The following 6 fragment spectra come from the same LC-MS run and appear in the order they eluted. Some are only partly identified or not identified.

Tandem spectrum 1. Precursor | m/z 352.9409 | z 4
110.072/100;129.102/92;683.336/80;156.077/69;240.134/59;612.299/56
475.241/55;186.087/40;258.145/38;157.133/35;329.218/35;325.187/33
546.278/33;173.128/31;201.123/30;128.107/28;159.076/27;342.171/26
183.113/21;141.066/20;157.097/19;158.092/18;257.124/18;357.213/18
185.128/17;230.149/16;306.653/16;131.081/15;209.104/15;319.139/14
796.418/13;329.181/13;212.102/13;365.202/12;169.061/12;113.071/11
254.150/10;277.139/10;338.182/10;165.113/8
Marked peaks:
y1	156.077
y2	319.139
y3	475.241
y4	612.299
y4++	306.653
y5	683.336
y5++	342.171
y6	796.418
b2	201.123
b3	258.145
b4	357.213
b2-H2O	183.113
b3-H2O	240.134
a2	173.128
a3	230.149
a4	329.218
GV-CO internal	129.102
TG-CO internal	131.081
TG-H2O internal	141.066
GV internal	157.097
AL-CO internal	157.133
AN-CO internal	158.092
TG internal	159.076
AL internal	185.128
AN internal	186.087
AH internal	209.104
ANA internal	257.124
TGVA internal	329.181
AHR internal	365.202
Imm-H	110.072
Best candidate: VTGVANALAHRYH (confident, 99%)
Share of listed intensity explained: 86%
Backbone bonds with an ion: 9 of 12
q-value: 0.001

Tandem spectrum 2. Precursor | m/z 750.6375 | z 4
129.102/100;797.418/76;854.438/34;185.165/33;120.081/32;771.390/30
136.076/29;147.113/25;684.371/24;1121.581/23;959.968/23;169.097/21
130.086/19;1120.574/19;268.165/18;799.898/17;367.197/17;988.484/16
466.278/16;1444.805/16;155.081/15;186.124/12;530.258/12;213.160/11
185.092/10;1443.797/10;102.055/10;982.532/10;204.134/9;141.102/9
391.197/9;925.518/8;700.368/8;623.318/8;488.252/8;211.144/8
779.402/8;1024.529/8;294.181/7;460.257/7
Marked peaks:
y1	147.113
y3	367.197
y4	530.258
y6	700.368
y7	797.418
y8	982.532
b13++	771.390
b16++	959.968
y1-H2O	129.102
y1-NH3	130.086
b2-NH3++	120.081
PGL internal	268.165
GLYG internal	391.197
PGLYG internal	488.252
Imm-E	102.055
Imm-Y	136.076
Best candidate: VRGHRPGTHWEIDFTEVK[Carbamidomethyl]PGLYGYK (unlikely, 15%); else VRGH[Carbamidomethyl]RPGTHWEIDFTEVKPGLYGYK (unlikely, 5%); else VRGHRPGTH[Carbamidomethyl]WEIDFTEVKPGLYGYK (unlikely, 5%); else other (likely, 75%)

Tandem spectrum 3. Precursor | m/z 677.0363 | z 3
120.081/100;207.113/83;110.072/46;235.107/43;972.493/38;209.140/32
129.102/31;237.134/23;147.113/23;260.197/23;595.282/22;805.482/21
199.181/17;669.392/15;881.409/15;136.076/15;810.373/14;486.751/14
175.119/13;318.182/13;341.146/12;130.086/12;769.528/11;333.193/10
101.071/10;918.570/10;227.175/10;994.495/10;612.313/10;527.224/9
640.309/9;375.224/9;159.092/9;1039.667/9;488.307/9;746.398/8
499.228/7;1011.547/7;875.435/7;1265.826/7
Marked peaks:
y1	147.113
y2	260.197
y3	375.224
y4	488.307
y7	805.482
y8	918.570
b2	237.134
b9++	499.228
b11++	612.313
y1-H2O	129.102
y1-NH3	130.086
a2	209.140
LL-CO internal	199.181
LL internal	227.175
LGF internal	318.182
Imm-H	110.072
Imm-F	120.081
Best candidate: HVGNKTEC[Carbamidomethyl]ALLGFLLDLK via the M+1 peak (probable, 90%)
Share of listed intensity explained: 50%
Backbone bonds with an ion: 8 of 17
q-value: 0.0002

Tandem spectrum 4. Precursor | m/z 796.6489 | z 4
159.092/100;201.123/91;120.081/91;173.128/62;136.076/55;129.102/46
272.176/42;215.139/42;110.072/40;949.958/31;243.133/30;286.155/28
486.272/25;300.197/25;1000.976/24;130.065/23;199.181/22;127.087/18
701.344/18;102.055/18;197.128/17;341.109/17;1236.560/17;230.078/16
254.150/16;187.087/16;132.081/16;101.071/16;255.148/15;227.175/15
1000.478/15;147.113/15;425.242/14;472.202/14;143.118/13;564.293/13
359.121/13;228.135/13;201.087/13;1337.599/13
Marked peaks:
y5	564.293
y6	701.344
y10	1236.560
y11	1337.599
y16++	949.958
y17++	1000.478
b2	201.123
b3	300.197
b4	486.272
a2	173.128
PV internal	197.128
IL-CO internal	199.181
IT internal	215.139
IL internal	227.175
ND internal	230.078
LE internal	243.133
VW internal	286.155
END-H2O internal	341.109
END internal	359.121
PVLD internal	425.242
LEND internal	472.202
Imm-E	102.055
Imm-H	110.072
Imm-F	120.081
Imm-W	159.092
y17++ isotope	1000.976
Best candidate: SLVWILENDITPVLDHTFC[Carbamidomethyl]VEHNAFGR via the M+1 peak (probable, 85%); else other (unlikely, 15%)
Share of listed intensity explained: 72%
Backbone bonds with an ion: 9 of 26
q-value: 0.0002

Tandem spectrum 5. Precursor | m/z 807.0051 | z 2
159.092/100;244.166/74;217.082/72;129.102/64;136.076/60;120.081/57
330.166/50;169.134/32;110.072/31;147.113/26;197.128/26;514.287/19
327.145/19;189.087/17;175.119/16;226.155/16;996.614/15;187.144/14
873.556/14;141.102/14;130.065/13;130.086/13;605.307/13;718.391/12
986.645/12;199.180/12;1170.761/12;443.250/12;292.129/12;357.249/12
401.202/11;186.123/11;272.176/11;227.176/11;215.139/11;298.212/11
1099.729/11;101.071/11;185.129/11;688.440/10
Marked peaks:
y1	147.113
y2	244.166
y3	357.249
y6	688.440
y7	873.556
y8	986.645
y9	1099.729
y10	1170.761
b2	217.082
b3	330.166
b4	443.250
b5	514.287
b9	996.614
y1-H2O	129.102
y1-NH3	130.086
y2-H2O	226.155
a2	189.087
LA internal	185.129
IL-CO internal	199.180
IL internal	227.176
ILA internal	298.212
Imm-F	120.081
Best candidate: SEILALLK[Carbamidomethyl]ALFLPK (probable, 90%)
Share of listed intensity explained: 57%
Backbone bonds with an ion: 11 of 13
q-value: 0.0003

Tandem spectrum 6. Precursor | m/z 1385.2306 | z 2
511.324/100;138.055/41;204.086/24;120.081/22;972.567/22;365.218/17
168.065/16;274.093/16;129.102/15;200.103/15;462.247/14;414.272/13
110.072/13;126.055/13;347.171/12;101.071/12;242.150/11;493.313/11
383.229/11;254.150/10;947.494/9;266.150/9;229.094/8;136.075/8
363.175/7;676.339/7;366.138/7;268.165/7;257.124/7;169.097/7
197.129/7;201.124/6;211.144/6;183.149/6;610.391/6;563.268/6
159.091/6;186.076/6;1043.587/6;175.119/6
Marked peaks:
y4	414.272
y5	511.324
y6	610.391
y10	972.567
y11	1043.587
y1-H2O	129.102
b3-H2O	254.150
PPA internal	266.150
AVP internal	268.165
APGH internal	363.175
AVPP internal	365.218
PGHAV internal	462.247
Imm-Q	101.071
Imm-H	110.072
Imm-F	120.081
Best candidate: GTLQQFVDNFFQSVLAPGHAVPPAVK via the M+2 peak (possible, 40%); else GTLQQ[Deamidated]FVDNFFQSVLAPGHAVPPAVK via the M+1 peak (unlikely, 5%); else GTLQ[Deamidated]QFVDNFFQSVLAPGHAVPPAVK via the M+1 peak (unlikely, 5%); else other (possible, 50%)

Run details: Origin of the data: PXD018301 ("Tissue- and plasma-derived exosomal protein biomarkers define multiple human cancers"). The study's record names Homo sapiens and Mus musculus. The study profiles the proteome of exosomes and exomeres from cancer cell lines, tissue explants, plasma and other bodily fluids to find pan-exosome markers and cancer-specific exosomal protein biomarkers. The sample: strain: Pan02 (pancreatic cancer cell line); material: exosomes from cell culture supernatant; extract: sequential ultracentrifugation, tryptic digest. Enzymatic digestion was performed using trypsin. Ion dissociation was performed by HCD.